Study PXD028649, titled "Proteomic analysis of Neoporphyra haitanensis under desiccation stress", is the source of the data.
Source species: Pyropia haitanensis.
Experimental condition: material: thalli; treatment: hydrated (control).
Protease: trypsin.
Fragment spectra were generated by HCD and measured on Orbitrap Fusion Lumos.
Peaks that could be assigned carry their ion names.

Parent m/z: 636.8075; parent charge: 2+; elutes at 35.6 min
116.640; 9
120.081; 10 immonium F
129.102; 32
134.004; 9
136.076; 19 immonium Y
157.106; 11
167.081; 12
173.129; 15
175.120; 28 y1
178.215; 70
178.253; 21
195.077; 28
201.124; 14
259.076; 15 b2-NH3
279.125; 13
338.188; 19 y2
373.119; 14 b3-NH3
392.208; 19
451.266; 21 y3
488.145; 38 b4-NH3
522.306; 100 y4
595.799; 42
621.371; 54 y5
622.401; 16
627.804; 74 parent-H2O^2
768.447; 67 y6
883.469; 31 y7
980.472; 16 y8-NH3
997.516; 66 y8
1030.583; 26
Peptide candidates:
1. QM(+15.99)NDFVALYR 99%
Mods: oxidation on M2
Elemental formula: C56H85N15O17S
Calculated monoisotopic mass: 1271.5969 Da
Error: +2.8 ppm
Share of listed intensity explained: 63%
Source protein: Uncharacterized protein (I4F81_003352, A0ACC3BRX8)
Protein positions: 184-193
Precursor neutral mass: 1271.600 Da
Order not shown by the fragments: Q1-M2